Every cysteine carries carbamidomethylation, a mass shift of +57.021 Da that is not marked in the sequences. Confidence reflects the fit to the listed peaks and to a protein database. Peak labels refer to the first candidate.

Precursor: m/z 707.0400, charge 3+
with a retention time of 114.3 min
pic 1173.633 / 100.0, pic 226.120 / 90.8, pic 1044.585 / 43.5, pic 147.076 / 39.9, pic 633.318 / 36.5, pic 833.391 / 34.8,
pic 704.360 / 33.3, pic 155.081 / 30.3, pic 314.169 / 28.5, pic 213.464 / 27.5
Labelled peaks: y1 +Q at 147.076, y6 at 633.318, y7 +A at 704.360, y8 +E at 833.391, b10 at 1044.585, b11 +E at 1173.633, b2-18 at 155.081, b3-18 at 226.120, int. VVD at 314.169
Peptide call: ATAVVDRFLAELEASEKAAQ
Confidence: good, 90%
Runners-up: none in contention
Formula: C92H151N25O32
Mass error: +1.2 ppm
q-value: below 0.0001

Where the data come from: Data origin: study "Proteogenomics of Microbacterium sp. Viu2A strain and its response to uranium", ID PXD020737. The sample under study is from Microbacterium sp. The sample: strain: Viu2A. The enzyme used for digestion was trypsin. Source instrument: Q Exactive HF.